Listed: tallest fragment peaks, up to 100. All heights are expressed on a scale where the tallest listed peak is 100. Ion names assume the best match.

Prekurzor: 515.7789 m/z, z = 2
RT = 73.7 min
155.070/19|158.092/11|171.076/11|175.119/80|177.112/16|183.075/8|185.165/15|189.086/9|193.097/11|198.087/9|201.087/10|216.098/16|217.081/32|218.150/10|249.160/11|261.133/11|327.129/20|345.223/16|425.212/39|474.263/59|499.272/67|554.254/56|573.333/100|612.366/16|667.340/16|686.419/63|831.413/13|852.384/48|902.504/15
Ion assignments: 158.092 y1-NH3, 175.119 y1, 189.086 internal SE-CO, 198.087 b3-H2O, 216.098 b3, 217.081 internal SE, 327.129 b4-H2O, 345.223 y3, 474.263 y4, 573.333 y5, 686.419 y6, 902.504 y8
Assignment: GASELVEVAR
How sure: firm
Alternatives: none close
Modified residues: none
Monoisotopic mass: 1029.5455 Da
Precursor mass error: -2.2 ppm
Intensity explained: 53%
Cleavages seen: 7 of 9
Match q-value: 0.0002
Measured neutral mass: 1029.543 Da
Residues the ladder does not order: G1-A2, V8-A9

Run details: Sample: Pseudomonas aeruginosa PAO1. The proteins were cleaved with trypsin. Which instrument? Q Exactive.